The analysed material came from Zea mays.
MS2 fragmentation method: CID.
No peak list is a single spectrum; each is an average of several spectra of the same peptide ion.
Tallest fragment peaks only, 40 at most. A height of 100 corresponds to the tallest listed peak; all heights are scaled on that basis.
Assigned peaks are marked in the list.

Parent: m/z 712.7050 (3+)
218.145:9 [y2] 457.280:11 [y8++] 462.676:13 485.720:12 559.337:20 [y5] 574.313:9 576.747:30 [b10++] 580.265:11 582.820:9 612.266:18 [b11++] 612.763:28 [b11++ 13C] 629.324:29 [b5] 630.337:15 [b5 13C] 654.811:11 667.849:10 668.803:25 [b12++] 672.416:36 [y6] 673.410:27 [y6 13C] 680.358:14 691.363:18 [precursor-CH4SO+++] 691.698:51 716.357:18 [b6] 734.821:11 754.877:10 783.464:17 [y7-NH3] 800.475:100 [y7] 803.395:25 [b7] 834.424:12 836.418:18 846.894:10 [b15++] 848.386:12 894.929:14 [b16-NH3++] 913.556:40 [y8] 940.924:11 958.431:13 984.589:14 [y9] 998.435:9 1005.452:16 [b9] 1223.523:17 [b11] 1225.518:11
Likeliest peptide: DRFPLSSSDM[Oxidation]AIQLDLIAK [0.99]
Modifications: oxidation on M10; Elemental formula: C93H154N24O31S